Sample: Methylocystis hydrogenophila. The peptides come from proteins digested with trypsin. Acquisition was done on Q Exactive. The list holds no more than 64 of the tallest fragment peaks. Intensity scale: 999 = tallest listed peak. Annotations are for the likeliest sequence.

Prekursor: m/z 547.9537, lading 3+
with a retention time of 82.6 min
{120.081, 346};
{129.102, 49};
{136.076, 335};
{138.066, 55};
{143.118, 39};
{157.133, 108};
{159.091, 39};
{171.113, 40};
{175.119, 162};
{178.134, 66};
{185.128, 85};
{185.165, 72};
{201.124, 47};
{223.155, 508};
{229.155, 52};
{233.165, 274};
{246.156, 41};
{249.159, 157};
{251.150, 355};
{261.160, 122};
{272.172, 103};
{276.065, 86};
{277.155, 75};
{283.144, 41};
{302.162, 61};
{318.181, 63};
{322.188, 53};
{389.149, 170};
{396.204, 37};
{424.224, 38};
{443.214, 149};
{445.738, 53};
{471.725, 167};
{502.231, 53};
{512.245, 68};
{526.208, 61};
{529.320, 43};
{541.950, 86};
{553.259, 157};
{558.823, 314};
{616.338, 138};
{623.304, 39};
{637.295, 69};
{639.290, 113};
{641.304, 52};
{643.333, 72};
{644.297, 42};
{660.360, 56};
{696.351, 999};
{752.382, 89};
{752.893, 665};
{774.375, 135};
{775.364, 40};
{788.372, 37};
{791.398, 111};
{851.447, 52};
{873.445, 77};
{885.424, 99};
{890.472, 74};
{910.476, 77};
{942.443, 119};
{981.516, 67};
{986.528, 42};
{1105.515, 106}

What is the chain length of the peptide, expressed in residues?
13 amino acid residues.

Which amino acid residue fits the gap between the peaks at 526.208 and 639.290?
Peak-to-peak difference 113.082; matches leucine or isoleucine (L/I), residue mass 113.084.

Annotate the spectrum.
175.12 -> y1 +R, 272.17 -> y2 +P, 529.32 -> y4 +TR, 660.36 -> y5 +M, 791.40 -> y6 +M, 396.20 -> y6(2+), 890.47 -> y7 +V, 445.74 -> y7(2+), 558.82 -> y9(2+) +LL, 616.34 -> y10(2+) +D, 696.35 -> y11(2+) +C(cam), 752.89 -> y12(2+) +L, 251.15 -> b2 +HL, 526.21 -> b4 +C(cam)D, 639.29 -> b5 +L, 752.38 -> b6 +L, 851.45 -> b7 +V, 643.33 -> y5-NH3, 774.38 -> y6-NH3, 873.45 -> y7-NH3, 986.53 -> y8-NH3, 223.16 -> a2, 541.95 -> parent-H2O(3+), 276.07 -> internal-C(cam)D, 389.15 -> internal-LC(cam)D, 502.23 -> internal-LC(cam)DL

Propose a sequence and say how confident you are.
#1 HLC(cam)DLLVMMTRPR	0.90

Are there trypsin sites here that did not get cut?
Missed sites: 0.